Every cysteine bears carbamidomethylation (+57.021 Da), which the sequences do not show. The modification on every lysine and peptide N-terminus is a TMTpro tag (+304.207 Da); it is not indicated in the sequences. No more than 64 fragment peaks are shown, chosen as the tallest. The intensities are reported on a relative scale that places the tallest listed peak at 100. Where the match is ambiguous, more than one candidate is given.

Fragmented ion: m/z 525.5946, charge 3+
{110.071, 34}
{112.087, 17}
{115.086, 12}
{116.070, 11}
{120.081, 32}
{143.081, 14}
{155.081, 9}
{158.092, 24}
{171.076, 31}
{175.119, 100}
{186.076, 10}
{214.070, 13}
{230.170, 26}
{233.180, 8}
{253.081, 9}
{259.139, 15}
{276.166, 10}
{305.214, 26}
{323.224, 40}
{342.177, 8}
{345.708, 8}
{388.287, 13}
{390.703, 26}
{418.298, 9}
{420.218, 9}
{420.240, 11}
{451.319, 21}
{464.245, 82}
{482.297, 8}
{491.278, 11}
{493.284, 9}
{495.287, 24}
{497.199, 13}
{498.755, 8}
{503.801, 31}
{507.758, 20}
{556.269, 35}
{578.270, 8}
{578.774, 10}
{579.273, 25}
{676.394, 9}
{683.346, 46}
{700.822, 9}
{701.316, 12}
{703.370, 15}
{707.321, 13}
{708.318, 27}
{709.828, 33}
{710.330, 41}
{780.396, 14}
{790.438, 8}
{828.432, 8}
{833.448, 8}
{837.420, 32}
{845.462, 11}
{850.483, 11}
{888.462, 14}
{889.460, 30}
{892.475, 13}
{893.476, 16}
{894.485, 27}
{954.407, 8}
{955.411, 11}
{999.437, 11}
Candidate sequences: {"DRGSFEDSTTR": "confident, 99%"}
Mass error: -2.4 ppm
Bonds covered: 7 of 10
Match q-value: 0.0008
Measured neutral mass: 1573.762 Da
Residues the ladder does not order: G3-F5, S8-T9
Interpreted peaks: 175.119 y1+ | 464.245 y4+ | 556.269 b7++ | 120.081 F immonium | 708.318 y6+ | 305.214 whole tag | 579.273 y5+ | 158.092 y1-NH3+ | 112.087 R-NH3 immonium | 259.139 y2-NH3+ | 703.370 b4-NH3+ | 420.240 b1+ | 999.437 y9+ | 276.166 y2+ | 578.774 y10++ isotope | 578.270 y10++ | 498.755 b6++

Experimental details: The sample under study is from Homo sapiens. The protease used was trypsin. MS/MS on Orbitrap Exploris 480, fragmentation by HCD.